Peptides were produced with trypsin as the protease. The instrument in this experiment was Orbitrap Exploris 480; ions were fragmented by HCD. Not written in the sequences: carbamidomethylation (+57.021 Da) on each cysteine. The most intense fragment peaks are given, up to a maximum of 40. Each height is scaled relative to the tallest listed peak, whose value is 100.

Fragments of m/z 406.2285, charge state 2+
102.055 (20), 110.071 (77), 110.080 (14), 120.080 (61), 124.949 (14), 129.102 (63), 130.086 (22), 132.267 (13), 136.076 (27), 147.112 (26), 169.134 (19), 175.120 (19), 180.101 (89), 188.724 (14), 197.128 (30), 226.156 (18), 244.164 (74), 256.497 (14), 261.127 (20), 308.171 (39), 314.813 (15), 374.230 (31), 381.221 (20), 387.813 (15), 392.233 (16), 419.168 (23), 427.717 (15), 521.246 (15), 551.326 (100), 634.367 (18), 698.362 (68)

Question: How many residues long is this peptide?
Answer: Its length is 7 residues.

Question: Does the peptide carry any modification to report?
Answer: Yes, record oxidation on M2.

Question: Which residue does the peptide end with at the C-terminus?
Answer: K (lysine).

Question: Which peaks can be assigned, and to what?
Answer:
147.112 y1 +K
244.164 y2 +P
381.221 y3 +H
551.326 y5 +GL
698.362 y6 +M(ox)
261.127 b2 +LM(ox)
129.102 y1-H2O
130.086 y1-NH3
634.367 y6-CH4SO
197.128 b2-CH4SO
374.230 precursor-CH4SO++
308.171 int GLH
110.071 immonium H

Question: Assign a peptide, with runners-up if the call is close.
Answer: LM(ox)GLHPK
Confidence in the match: near certain

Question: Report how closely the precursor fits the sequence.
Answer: The computed m/z is 406.2284; the error is therefore +0.3 ppm.

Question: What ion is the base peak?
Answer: m/z 551.326 corresponds to y5, i.e. the last 5 residues (GLHPK), charge 1+.